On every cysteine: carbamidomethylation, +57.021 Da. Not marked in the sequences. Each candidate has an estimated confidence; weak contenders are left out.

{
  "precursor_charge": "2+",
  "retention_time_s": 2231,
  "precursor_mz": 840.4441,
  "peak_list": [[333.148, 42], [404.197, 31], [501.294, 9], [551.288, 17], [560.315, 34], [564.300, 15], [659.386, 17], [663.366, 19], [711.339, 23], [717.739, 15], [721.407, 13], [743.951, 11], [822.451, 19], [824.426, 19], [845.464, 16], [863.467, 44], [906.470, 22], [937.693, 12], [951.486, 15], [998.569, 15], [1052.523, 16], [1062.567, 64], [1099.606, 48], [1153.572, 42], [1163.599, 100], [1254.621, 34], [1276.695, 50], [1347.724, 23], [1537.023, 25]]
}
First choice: NFAAITGVNAGIASVM[+15.9949]K
Estimated confidence: highly likely
Modifications: oxidation on M16
Molecular formula: C73H122N20O23S
Calculated mass: 1678.8712 Da
Mass error: +1.4 ppm
Intensity explained: 46%
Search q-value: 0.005
Precursor neutral mass: 1678.874 Da
Identified fragments: y(12) at 1163.599 | y(11) at 1062.567 | y(13) at 1276.695 | y(12)-CH4SO at 1099.606 | b(4) at 404.197 | y(14) at 1347.724 | y(9) at 906.470 | y(5) at 551.288 | y(11)-CH4SO at 998.569

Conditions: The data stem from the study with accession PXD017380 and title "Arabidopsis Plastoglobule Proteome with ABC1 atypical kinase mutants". The biological material was derived from Arabidopsis thaliana. The protein sample was treated with trypsin for digestion. Mass spectrometer: Q Exactive.